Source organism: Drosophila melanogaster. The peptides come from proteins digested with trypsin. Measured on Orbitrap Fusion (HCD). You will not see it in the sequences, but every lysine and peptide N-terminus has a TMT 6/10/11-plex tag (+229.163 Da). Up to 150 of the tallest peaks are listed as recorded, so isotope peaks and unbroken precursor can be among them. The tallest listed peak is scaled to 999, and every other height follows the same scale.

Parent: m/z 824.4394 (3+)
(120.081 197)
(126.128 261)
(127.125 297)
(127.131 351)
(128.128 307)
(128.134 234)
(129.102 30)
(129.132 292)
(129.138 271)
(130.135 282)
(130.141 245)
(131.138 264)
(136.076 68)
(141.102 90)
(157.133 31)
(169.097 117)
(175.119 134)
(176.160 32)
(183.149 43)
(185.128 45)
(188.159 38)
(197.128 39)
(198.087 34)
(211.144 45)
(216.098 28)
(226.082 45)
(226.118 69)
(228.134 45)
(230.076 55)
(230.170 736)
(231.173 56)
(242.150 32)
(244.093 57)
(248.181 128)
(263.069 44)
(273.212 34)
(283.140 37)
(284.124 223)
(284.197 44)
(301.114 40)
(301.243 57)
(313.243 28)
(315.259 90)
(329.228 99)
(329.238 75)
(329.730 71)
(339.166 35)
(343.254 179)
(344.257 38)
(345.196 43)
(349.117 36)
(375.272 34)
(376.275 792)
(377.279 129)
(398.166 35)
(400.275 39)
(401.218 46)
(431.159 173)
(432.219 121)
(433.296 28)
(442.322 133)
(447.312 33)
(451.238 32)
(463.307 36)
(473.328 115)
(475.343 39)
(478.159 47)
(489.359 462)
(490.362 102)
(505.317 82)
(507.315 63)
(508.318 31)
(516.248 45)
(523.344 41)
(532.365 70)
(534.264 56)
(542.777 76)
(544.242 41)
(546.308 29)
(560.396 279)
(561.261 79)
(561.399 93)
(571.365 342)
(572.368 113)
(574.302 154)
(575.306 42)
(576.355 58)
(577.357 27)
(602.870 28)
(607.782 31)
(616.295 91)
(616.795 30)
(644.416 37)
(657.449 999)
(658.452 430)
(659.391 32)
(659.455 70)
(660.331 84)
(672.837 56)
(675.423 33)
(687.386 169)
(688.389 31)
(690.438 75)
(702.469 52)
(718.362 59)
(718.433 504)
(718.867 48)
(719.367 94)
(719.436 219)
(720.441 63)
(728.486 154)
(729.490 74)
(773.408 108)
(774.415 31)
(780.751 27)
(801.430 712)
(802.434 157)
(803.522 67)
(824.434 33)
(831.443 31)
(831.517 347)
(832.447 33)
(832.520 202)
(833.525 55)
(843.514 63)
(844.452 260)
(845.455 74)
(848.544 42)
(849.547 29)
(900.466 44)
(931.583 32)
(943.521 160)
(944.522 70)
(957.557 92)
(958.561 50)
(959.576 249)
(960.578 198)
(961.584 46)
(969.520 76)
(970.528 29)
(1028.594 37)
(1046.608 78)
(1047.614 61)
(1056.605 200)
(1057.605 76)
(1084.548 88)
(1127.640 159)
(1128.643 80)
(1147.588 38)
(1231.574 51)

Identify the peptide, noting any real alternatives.
#1 DTQLNPADM[Oxidation]LALVALVEAGER: secure, 99%

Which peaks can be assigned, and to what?
126.128,reporter ion
127.125,reporter ion
127.131,reporter ion
128.128,reporter ion
128.134,reporter ion
129.132,reporter ion
129.138,reporter ion
130.135,reporter ion
130.141,reporter ion
131.138,reporter ion
175.119,y1+
230.170,intact tag
231.173,intact tag iso1
283.140,internal NPA
284.124,internal PAD
284.197,internal ALV
345.196,b1+
398.166,internal NPAD
431.159,internal PADM[Oxidation]
432.219,y4+
544.242,internal PADM[Oxidation]L
546.308,a3+
561.261,y5+
574.302,b3+
575.306,b3+ iso1
659.391,a4+
660.331,y6+
687.386,b4+
688.389,b4+ iso1
773.408,y7+
774.415,y7+ iso1
801.430,b5+
802.434,b5+ iso1
824.434,precursor+++
844.452,y8+
845.455,y8+ iso1
943.521,y9+
944.522,y9+ iso1
969.520,b7+
970.528,b7+ iso1
1056.605,y10+
1057.605,y10+ iso1
1084.548,b8+
1127.640,y11+
1128.643,y11+ iso1
1231.574,b9+

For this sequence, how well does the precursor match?
The m/z should be 824.4386 in theory, so the error is +0.9 ppm.

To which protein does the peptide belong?
Uncharacterized protein, isoform B (Spar, M9PDX2), residues 315 to 335.

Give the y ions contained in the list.
y1, y4, y5, y6, y7, y8, y9, y10 and y11.